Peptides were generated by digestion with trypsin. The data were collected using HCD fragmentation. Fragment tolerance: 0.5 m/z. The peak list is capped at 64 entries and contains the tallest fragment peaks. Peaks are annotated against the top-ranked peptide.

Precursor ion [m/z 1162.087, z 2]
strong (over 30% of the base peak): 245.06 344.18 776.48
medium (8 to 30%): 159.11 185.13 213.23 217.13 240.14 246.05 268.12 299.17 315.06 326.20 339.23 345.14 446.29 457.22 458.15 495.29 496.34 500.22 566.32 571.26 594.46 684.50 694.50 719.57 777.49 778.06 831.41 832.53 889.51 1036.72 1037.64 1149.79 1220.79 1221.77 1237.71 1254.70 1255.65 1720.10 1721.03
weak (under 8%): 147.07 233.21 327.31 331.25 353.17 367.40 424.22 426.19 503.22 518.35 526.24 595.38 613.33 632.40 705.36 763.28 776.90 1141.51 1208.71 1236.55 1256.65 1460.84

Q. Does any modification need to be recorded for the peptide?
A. No, none to report.

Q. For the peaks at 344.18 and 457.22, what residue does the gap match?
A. Peak-to-peak difference 113.04; matches leucine or isoleucine (L/I), residue mass 113.08.

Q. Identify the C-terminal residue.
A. Lysine, symbol K.

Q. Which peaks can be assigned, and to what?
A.
* 147.07 = y1
* 159.11 = immonium W
* 217.13 = a2
* 245.06 = b2
* 326.20 = b3-H2O
* 344.18 = b3
* 446.29 = y3
* 457.22 = b4
* 503.22 = y4
* 632.40 = y5
* 719.57 = y6
* 776.48 = y7
* 889.51 = y8
* 1036.72 = y9
* 1037.64 = y9 M+1
* 1149.79 = y10
* 1220.79 = y11
* 1221.77 = y11 M+1
* 1720.10 = y15
* 1721.03 = y15 M+1

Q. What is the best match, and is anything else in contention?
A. DEVLFPSWEALFLGSEGWLK [99%]

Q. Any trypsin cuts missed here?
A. Zero missed sites.

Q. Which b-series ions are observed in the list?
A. b2, b3 and b4.

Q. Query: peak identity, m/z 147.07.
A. It is y1 at m/z 147.07: the last residue (K), charge 1+.

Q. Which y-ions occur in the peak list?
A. y1, y3, y4, y5, y6, y7, y8, y9, y10, y11 and y15.